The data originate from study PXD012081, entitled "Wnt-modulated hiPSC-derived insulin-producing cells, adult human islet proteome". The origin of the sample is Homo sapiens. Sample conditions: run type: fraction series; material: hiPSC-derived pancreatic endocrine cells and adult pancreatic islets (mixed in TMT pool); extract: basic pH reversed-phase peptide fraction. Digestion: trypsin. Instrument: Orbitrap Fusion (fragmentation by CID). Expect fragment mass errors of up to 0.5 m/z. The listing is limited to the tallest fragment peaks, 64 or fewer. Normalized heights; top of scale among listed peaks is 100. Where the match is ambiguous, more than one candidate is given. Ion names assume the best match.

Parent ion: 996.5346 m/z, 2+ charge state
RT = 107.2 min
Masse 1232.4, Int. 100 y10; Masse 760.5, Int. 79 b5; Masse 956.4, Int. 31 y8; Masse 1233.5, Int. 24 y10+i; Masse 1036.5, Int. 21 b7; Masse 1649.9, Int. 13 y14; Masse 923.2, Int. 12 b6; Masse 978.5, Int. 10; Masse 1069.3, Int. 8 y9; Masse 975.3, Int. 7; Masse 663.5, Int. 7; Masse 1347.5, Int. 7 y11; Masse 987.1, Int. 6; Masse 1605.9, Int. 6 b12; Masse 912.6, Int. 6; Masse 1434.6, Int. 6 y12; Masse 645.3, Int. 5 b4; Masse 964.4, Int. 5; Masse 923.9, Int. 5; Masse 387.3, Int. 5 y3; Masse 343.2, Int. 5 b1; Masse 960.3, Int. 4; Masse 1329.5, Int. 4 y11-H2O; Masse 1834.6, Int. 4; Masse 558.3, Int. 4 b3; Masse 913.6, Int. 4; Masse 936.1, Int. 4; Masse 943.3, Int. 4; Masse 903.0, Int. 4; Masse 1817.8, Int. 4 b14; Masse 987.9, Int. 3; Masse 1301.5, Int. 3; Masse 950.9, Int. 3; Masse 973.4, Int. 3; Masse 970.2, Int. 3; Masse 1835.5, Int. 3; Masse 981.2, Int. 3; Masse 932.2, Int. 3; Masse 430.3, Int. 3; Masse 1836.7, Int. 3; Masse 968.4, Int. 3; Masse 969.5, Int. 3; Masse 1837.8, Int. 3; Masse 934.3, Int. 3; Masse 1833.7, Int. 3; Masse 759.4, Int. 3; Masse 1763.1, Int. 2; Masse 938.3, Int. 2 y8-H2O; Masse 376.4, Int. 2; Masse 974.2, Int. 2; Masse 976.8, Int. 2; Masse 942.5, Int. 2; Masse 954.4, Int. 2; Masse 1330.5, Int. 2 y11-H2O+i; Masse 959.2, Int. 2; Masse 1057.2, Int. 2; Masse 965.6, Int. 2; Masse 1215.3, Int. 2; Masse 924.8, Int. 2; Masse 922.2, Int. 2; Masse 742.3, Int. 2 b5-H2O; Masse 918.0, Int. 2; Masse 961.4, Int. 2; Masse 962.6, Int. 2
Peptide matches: {"[+229.1629]-ISQSN[+0.9840]YIPTQQDVLR": 0.98}
PTMs: a TMT 6/10/11-plex tag on the N-terminus and deamidation on N5; Error: +1.0 ppm; Protein match: Guanine nucleotide-binding protein G(i) subunit alpha-3 (GNAI3, P08754); Species: Homo sapiens